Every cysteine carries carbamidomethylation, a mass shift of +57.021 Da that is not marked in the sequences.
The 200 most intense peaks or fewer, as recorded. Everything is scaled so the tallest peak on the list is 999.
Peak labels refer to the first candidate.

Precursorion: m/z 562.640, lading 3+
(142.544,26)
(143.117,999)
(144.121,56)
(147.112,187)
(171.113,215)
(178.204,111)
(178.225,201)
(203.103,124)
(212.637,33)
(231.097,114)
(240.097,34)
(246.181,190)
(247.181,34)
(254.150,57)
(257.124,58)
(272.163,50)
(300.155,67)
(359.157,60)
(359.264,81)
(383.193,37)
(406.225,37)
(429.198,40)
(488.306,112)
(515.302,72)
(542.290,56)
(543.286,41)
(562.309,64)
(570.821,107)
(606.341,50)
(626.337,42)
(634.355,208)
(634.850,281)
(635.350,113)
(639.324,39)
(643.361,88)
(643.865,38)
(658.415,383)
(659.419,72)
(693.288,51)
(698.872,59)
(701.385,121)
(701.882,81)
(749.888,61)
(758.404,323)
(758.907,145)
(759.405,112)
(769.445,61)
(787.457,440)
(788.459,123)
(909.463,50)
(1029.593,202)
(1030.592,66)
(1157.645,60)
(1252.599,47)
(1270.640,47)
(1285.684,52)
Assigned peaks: 147.112 [y1], 246.181 [y2], 359.264 [y3], 488.306 [y4], 658.415 [y6], 787.457 [y7], 1029.593 [y8], 515.302 [y8^2+], 1157.645 [y9], 643.361 [y10^2+], 758.404 [y12^2+], 171.113 [b2], 272.163 [b3], 769.445 [y7-H2O], 570.821 [y9-NH3^2+], 634.355 [y10-H2O^2+], 634.850 [y10-NH3^2+], 698.872 [y11-H2O^2+], 749.888 [y12-NH3^2+], 254.150 [b3-H2O], 383.193 [b4-H2O], 143.117 [a2], 203.103 [internal-TE-CO], 231.097 [internal-TE], 257.124 [internal-QQ], 300.155 [internal-EGL], 359.157 [internal-TEQ], 429.198 [internal-EGLE], 542.290 [internal-K(gg)EGL], 144.121 [a2 13C], 635.350 [y10-NH3^2+ 13C], 643.865 [y10^2+ 13C], 659.419 [y6 13C], 758.907 [y12^2+ 13C], 759.405 [y12^2+ 13C2], 788.459 [y7 13C], 1030.592 [y8 13C]
Best hit: GITEQQK(gg)EGLEIVK 0.99
Modified residues: a diglycine remnant of ubiquitin on K7 | Share of listed intensity explained: 83% | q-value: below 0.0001 | Protein's organism: Homo sapiens | Precursor neutral mass: 1684.898 Da | Residues whose order the peaks leave open: G1-I2, G9-L10

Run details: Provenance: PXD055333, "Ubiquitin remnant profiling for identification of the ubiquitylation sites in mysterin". Species sampled: Homo sapiens. The sample: strain: HEK293T; material: cells; genotype: mysterin RING finger mutant (H4014N) overexpression; extract: K-ε-GG ubiquitin remnant peptide enrichment. Digested with trypsin. The instrument in this experiment was Orbitrap Fusion Lumos; ions were fragmented by HCD.